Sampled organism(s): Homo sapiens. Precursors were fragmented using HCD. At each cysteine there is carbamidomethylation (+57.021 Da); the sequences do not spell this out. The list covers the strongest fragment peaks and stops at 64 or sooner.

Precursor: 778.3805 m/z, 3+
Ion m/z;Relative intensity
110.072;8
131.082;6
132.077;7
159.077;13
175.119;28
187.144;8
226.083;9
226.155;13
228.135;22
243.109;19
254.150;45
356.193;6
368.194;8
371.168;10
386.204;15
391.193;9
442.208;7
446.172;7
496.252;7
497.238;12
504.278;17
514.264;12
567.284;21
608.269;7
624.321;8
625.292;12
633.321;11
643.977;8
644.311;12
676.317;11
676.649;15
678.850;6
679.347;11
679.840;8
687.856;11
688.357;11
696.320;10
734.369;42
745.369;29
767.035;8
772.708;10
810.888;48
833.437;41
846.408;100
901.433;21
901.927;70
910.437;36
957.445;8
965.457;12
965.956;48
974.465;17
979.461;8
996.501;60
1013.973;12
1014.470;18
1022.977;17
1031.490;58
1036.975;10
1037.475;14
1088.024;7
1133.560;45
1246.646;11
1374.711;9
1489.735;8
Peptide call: GTINQQAMDQLHYVTELTDR (confidence 99%)
Calculated monoisotopic mass: 2332.1118 Da
Explained intensity: 87%
Backbone bonds with an ion: 17 of 19
Taxon: Homo sapiens
Order taken from the database: G1-T2, T18-D19
Assigned peaks: immonium H = 110.07, a(2) = 131.08, b(2) = 159.08, y(1) = 175.12, int. IN = 228.14, int. NQ = 243.11, b(3)-H2O = 254.15, int. INQ = 356.19, b(4)-H2O = 368.19, int. NQQ = 371.17, b(4) = 386.20, y(3) = 391.19, int. NQQA = 442.21, int. QAMD = 446.17, b(5)-H2O = 496.25, b(5)-NH3 = 497.24, y(4) = 504.28, b(5) = 514.26, y(9) 2+ = 567.28, b(6)-NH3 = 625.29, y(5) = 633.32, y(11)-H2O 2+ = 678.85, y(11)-NH3 2+ = 679.35, y(11) 2+ = 687.86, y(11) 2+ M+1 = 688.36, y(6) = 734.37, y(12) 2+ = 745.37, parent-NH3 3+ = 772.71, y(13) 2+ = 810.89, y(7) = 833.44, y(14) 2+ = 846.41, y(15)-H2O 2+ = 901.43, y(15)-NH3 2+ = 901.93, y(15) 2+ = 910.44, y(16)-H2O 2+ = 965.46, y(16)-NH3 2+ = 965.96, y(16) 2+ = 974.47, y(8) = 996.50, b(18)-NH3 2+ = 1013.97, b(18)-NH3 2+ M+1 = 1014.47, y(17)-NH3 2+ = 1022.98, y(17) 2+ = 1031.49, y(18) 2+ = 1088.02, y(9) = 1133.56, y(10) = 1246.65, y(11) = 1374.71, y(12) = 1489.74